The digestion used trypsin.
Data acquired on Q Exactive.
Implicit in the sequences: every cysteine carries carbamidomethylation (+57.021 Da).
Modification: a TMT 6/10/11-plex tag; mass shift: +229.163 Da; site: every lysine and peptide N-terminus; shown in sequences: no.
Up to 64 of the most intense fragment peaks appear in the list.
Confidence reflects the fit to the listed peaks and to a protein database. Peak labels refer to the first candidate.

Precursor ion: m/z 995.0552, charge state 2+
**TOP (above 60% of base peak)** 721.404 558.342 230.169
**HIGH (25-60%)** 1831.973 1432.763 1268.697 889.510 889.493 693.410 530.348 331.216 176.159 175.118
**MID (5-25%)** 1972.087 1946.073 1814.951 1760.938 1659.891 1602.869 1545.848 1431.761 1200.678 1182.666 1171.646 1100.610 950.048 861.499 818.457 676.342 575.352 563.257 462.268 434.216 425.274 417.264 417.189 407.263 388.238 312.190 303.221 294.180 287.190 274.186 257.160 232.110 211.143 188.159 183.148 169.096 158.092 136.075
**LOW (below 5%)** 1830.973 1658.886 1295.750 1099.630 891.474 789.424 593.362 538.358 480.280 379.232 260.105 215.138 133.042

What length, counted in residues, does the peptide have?
Residue count: 16.

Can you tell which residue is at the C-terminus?
The residue is arginine (R).

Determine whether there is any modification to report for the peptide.
No modifications to list.

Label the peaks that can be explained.
175.12 y1 | 274.19 y2 | 434.22 y3 | 563.26 y4 | 676.34 y5 | 789.42 y6 | 1100.61 y9 | 1171.65 y10 | 1268.70 y11 | 1431.76 y12 | 1658.89 y15 | 331.22 b1 | 388.24 b2 | 558.34 b4 | 721.40 b5 | 818.46 b6 | 889.49 b7 | 1099.63 b9 | 1200.68 b10 | 158.09 y1-NH3 | 257.16 y2-NH3 | 417.19 y3-NH3 | 1182.67 b10-H2O | 1295.75 b11-H2O | 303.22 a1 | 417.26 a3 | 530.35 a4 | 693.41 a5 | 861.50 a7 | 169.10 internal PA | 183.15 internal PL-CO | 211.14 internal PL | 215.14 internal LT | 232.11 internal CV-CO | 260.11 internal CV | 294.18 internal PLT-H2O | 312.19 internal PLT | 379.23 internal PAPL | 425.27 internal PLTI | 480.28 internal PAPLT | 538.36 internal PLTII | 593.36 internal PAPLTI | 133.04 immonium C(cam) | 136.08 immonium Y | 230.17 whole tag

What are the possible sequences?
TGGLYPAPLTIIECVR - 99%

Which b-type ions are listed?
b1, b2, b4, b5, b6, b7, b9 and b10.

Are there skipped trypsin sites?
Missed sites: 0.

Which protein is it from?
enoyl-CoA hydratase (NEMVEDRAFT_v1g189124, A7SF39), residues 305 to 320.